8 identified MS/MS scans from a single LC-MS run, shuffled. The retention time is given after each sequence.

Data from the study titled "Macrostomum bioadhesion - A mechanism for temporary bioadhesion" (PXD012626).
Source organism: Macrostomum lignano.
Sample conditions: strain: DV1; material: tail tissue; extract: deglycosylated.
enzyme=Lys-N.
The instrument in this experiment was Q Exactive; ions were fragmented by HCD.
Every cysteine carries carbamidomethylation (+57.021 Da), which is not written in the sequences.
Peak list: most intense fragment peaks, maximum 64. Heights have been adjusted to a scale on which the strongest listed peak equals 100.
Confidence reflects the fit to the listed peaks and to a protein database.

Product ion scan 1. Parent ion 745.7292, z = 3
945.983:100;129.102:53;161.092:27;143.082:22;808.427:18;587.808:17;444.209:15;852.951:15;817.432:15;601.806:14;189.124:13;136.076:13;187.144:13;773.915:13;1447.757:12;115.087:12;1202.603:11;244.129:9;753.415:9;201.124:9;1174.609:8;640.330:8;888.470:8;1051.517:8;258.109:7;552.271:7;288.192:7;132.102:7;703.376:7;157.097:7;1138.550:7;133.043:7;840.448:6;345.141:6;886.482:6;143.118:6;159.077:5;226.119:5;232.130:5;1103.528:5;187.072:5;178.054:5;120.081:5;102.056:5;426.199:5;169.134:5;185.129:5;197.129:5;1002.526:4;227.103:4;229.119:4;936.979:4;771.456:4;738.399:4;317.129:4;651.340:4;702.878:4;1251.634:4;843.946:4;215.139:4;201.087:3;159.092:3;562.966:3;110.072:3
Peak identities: 161.092 y2, 232.130 y3, 244.129 b2, 444.209 b4, 640.330 b6, 753.415 b7, 840.448 b8, 702.878 b13++, 738.399 b14++, 773.915 b15++, 817.432 b16++, 852.951 b17++, 888.470 b18++, 945.983 b19++, 1002.526 b20++, 143.082 y2-H2O, 226.119 b2-H2O, 227.103 b2-NH3, 426.199 b4-H2O, 808.427 b16-H2O++, 843.946 b17-H2O++, 936.979 b19-H2O++, 159.077 internal AS, 169.134 internal PV-CO, 185.129 internal IA, 187.072 internal DA, 197.129 internal PV, 201.087 internal AE, 201.124 internal LS, 229.119 internal DI, 258.109 internal DAA, 345.141 internal DAAS, 102.056 imm(E)
Possible identities:
* KDAEPVLSPVRPDAASAADIAAA [99%]
RT: 37.9 min

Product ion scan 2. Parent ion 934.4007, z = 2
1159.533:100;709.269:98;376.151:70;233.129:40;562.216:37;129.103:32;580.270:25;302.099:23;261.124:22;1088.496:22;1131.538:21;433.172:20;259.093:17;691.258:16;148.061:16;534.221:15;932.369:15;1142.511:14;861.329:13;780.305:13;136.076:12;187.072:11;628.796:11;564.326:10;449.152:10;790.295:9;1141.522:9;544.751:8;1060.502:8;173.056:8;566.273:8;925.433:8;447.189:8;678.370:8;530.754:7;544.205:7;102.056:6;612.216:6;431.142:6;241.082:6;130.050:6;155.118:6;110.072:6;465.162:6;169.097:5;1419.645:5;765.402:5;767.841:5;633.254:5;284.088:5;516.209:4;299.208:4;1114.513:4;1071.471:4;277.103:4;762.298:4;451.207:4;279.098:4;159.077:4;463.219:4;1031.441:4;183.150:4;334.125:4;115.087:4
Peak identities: 148.061 y1, 277.103 y2, 334.125 y3, 449.152 y4, 612.216 y5, 709.269 y6, 780.305 y7, 299.208 b3, 564.326 b6, 678.370 b7, 765.402 b8, 925.433 b9, 463.219 b9++, 1088.496 b10, 544.751 b10++, 1159.533 b11, 580.270 b11++, 628.796 b12++, 1419.645 b13, 767.841 b14++, 130.050 y1-H2O, 259.093 y2-H2O, 431.142 y4-H2O, 691.258 y6-H2O, 762.298 y7-H2O, 1071.471 b10-NH3, 1141.522 b11-H2O, 1142.511 b11-NH3, 1060.502 a10, 1131.538 a11, 159.077 internal GE-CO, 169.097 internal AP, 173.056 internal DG, 187.072 internal GE, 233.129 internal PY-CO, 261.124 internal PY, 279.098 internal YD, 284.088 internal DGE-H2O, 302.099 internal DGE, 376.151 internal PYD, 433.172 internal PYDG, 447.189 internal APYD, 465.162 internal YDGE, 562.216 internal PYDGE, 102.056 imm(E), 110.072 imm(H), 136.076 imm(Y)
Possible identities:
* KVAAGHNSCYAPYDGEE [99%]
RT: 23.8 min

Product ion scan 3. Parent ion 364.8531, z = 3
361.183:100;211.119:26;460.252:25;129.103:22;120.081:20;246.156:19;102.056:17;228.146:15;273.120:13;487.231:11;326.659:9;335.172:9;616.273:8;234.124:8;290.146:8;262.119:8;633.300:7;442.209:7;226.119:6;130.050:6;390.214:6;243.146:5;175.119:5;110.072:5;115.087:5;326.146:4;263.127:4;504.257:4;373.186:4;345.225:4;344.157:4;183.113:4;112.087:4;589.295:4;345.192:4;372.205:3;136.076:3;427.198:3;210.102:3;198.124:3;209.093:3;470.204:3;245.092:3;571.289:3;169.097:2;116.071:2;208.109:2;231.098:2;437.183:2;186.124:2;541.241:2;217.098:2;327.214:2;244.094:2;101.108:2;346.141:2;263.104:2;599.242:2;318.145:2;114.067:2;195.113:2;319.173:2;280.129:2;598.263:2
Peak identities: 290.146 y2, 361.183 y3, 460.252 y4, 589.295 y5, 243.146 b2, 390.214 b3, 504.257 b4, 633.300 b5, 273.120 y2-NH3, 344.157 y3-NH3, 571.289 y5-H2O, 226.119 b2-NH3, 372.205 b3-H2O, 373.186 b3-NH3, 487.231 b4-NH3, 616.273 b5-NH3, 101.108 a1, 228.146 internal AR, 234.124 internal NF-CO, 244.094 internal NE, 262.119 internal NF, 327.214 internal VAR, 102.056 imm(E), 112.087 imm(R-NH3), 120.081 imm(F)
Possible identities:
* KNFNEVARD [99%]
RT: 18.0 min

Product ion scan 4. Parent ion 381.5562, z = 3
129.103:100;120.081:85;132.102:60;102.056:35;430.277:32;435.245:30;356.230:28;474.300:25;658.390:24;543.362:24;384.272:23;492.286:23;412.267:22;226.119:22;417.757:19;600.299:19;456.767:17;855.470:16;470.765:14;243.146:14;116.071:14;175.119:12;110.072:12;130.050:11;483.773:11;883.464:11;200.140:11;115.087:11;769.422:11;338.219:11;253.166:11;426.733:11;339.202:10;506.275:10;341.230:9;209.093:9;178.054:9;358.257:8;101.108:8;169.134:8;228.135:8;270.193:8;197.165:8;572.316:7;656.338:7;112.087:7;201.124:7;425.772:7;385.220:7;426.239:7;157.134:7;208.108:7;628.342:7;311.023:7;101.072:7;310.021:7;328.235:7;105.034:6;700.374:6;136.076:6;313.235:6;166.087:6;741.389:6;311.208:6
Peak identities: 132.102 y1, 430.277 y4, 543.362 y5, 658.390 y6, 243.146 b2, 356.230 b3, 600.299 b5, 435.245 b7++, 470.765 b8++, 412.267 y4-H2O, 769.422 y7-H2O, 226.119 b2-NH3, 338.219 b3-H2O, 339.202 b3-NH3, 426.239 b7-H2O++, 426.733 b7-NH3++, 101.108 a1, 328.235 a3, 341.230 internal LRA, 385.220 internal DLR, 102.056 imm(E), 112.087 imm(R-NH3)
Possible identities:
* KNIEDLRAAI [99%]
RT: 34.1 min

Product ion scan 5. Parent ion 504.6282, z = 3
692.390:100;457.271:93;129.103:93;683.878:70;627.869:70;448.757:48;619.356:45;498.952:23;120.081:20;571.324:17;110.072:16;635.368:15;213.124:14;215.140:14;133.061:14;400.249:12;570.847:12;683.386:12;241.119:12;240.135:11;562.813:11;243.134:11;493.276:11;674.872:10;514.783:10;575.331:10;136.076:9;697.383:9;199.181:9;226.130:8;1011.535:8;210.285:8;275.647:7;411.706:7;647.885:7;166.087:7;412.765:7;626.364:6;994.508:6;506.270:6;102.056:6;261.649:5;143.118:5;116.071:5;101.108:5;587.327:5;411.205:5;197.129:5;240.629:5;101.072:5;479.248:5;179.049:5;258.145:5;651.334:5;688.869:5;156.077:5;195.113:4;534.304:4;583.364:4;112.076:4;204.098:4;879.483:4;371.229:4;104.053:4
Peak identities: 133.061 y1, 204.098 y2, 587.327 y5, 457.271 y8++, 514.783 y9++, 571.324 y10++, 627.869 y11++, 692.390 y12++, 258.145 b2, 371.229 b3, 448.757 y8-NH3++, 1011.535 y9-NH3, 506.270 y9-NH3++, 562.813 y10-NH3++, 619.356 y11-NH3++, 683.386 y12-H2O++, 683.878 y12-NH3++, 240.135 b2-H2O, 241.119 b2-NH3, 101.108 a1, 498.952 p-NH3+++, 215.140 internal EL-CO, 243.134 internal EL, 102.056 imm(E)
Possible identities:
* KELIDGLRNRLAN [99%]
RT: 32.7 min

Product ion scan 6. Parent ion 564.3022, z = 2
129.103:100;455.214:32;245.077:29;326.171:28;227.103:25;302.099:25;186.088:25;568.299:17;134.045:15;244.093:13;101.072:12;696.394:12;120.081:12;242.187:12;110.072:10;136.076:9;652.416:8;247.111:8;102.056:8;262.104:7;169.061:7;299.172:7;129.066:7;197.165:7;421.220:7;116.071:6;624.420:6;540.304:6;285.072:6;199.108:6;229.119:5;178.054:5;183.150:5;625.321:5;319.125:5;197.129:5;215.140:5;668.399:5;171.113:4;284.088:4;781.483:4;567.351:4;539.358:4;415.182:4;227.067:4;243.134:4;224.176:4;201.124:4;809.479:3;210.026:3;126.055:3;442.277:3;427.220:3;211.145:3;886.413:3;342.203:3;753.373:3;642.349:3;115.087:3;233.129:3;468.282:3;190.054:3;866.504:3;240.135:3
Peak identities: 134.045 y1, 262.104 y2, 319.125 y3, 886.413 y8, 242.187 b2, 468.282 b4, 567.351 b5, 696.394 b6, 809.479 b7, 866.504 b8, 244.093 y2-H2O, 245.077 y2-NH3, 302.099 y3-NH3, 415.182 y4-NH3, 224.176 b2-H2O, 539.358 a5, 668.399 a6, 781.483 a7, 299.172 internal LGQ, 326.171 internal PEV, 342.203 internal VEL, 455.214 internal PEVE, 568.299 internal PEVEL, 625.321 internal PEVELG, 101.072 imm(Q), 102.056 imm(E)
Possible identities:
* KIPEVELGQD [99%]
RT: 34.3 min

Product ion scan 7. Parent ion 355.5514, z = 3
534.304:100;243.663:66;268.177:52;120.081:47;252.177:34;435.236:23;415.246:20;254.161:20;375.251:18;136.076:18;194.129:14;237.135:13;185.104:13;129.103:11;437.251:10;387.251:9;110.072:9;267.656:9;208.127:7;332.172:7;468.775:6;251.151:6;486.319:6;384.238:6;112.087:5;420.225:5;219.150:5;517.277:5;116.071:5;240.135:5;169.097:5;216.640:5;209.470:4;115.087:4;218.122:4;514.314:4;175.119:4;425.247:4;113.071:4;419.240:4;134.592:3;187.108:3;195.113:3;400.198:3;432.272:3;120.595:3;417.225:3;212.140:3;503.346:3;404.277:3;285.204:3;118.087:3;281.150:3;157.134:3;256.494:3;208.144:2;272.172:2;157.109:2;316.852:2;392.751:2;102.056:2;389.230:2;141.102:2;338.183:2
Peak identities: 118.087 y1, 281.150 y2, 437.251 y3, 534.304 y4, 267.656 y4++, 468.775 y7++, 285.204 b2, 432.272 b3, 216.640 b3++, 392.751 b6++, 419.240 y3-H2O, 420.225 y3-NH3, 517.277 y4-NH3, 268.177 b2-NH3, 134.592 b2-NH3++, 415.246 b3-NH3, 208.127 b3-NH3++, 514.314 b4-NH3, 384.238 b6-NH3++, 404.277 a3, 254.161 internal PR, 417.225 internal PRY, 112.087 imm(R-NH3), 120.081 imm(F), 136.076 imm(Y)
Possible identities:
* KRFVPRYV [99%]
RT: 23.2 min

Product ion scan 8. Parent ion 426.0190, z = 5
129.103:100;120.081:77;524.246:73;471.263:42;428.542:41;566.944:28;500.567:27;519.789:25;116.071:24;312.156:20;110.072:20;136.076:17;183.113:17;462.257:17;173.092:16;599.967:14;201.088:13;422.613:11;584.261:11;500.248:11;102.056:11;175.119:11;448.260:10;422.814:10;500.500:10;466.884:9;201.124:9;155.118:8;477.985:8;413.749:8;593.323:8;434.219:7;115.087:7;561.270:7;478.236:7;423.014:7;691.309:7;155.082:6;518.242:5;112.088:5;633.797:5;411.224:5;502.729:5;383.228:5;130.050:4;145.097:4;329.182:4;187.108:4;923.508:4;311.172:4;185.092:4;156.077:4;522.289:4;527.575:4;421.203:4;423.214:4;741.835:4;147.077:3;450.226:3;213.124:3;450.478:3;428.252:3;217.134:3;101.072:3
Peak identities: 175.119 y1, 434.219 y3, 428.542 y9+++, 466.884 y10+++, 500.567 y11+++, 524.246 y12+++, 566.944 y13+++, 599.967 y14+++, 329.182 b3, 428.252 b4, 502.729 y7-NH3++, 584.261 y8-NH3++, 633.797 y9-NH3++, 691.309 y10-NH3++, 741.835 y11-NH3++, 183.113 b2-NH3, 311.172 b3-H2O, 312.156 b3-NH3, 411.224 b4-NH3, 422.613 p-NH3^5, 102.056 imm(E), 112.088 imm(R-NH3), 136.076 imm(Y), 422.814 p-NH3^5 isotope, 423.014 p-NH3^5 2nd isotope, 423.214 p-NH3^5 3rd isotope
Possible identities:
* KAEVKATDVYRCRDVCR [99%]
RT: 20.1 min